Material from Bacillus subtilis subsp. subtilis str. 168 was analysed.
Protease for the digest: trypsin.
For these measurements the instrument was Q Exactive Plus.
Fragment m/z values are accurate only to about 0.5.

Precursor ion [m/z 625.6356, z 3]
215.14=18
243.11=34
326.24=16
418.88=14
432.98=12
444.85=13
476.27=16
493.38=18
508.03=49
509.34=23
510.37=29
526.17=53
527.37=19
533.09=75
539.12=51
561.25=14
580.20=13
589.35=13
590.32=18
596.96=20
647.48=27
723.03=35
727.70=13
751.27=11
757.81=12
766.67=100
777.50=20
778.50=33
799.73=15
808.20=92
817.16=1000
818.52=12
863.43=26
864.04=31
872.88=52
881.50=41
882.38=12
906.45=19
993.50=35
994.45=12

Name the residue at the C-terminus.
K = lysine.

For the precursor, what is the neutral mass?
From (m/z − 1.00728) × 3 we get 1873.885 Da.

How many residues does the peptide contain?
Peptide length = 17 residues.

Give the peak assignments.
647.48	y6+
778.50	y7+ +M
993.50	y9+ +SQ
723.03	y13++
766.67	y14++ +S
817.16	y15++ +T
881.50	y16++ +E
243.11	b2+ +LE
808.20	y15-H2O++
994.45	y9+ 13C

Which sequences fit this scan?
  LETSSNHLSQMNEGISK - 0.99

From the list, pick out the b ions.
b2.